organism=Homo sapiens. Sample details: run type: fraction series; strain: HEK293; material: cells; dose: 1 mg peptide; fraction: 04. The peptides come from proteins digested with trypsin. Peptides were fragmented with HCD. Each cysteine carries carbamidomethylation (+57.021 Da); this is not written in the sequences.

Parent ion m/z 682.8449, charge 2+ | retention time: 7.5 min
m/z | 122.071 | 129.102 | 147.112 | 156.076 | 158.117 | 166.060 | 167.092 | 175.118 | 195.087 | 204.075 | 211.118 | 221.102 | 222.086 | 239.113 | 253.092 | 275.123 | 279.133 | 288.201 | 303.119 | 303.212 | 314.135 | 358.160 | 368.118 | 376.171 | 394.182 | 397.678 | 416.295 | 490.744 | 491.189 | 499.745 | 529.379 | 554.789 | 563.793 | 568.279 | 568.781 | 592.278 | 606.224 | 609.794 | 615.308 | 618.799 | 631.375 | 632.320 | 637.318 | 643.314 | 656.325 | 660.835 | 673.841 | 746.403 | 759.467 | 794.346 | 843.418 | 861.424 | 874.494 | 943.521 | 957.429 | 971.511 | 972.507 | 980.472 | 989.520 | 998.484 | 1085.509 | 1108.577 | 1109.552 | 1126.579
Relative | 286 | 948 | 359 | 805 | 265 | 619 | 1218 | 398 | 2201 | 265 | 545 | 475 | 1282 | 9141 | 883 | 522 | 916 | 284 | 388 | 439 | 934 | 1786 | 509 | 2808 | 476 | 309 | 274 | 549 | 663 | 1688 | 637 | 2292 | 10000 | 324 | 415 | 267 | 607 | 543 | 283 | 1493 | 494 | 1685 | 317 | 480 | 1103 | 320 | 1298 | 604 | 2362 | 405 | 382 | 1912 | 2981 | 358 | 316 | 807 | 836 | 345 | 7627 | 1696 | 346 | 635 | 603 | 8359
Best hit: THHN[Deamidated]DTELIRK, probability 0.99
Molecular formula: C57H93N19O20; Monoisotopic mass: 1363.6844 Da; Error: -6.7 ppm; Cleavages seen: 9 of 10; Protein's organism: Homo sapiens; Neutral mass: 1363.675 Da; Order not fixed by the main ion series: T6-E7
Interpreted peaks: y9^2 563.793, b2 239.113, y9 1126.579, y8 989.520, y7 874.494, b3 376.171, y6 759.467, y9-H2O^2 554.789, b3-H2O 358.160, y10^2 632.320, parent-H2O^2 673.841, y1-H2O 129.102, HN[Deamidated] internal 253.092, y8-H2O iso1 972.507, y8-H2O 971.511, y4 529.379, y9-H2O 1108.577, b5 606.224, y9-NH3 1109.552, a2 211.118, b10^2 609.794, HH internal 275.123, HN[Deamidated]D internal 368.118, b2-H2O 221.102, y2 303.212, y1 147.112, y3 416.295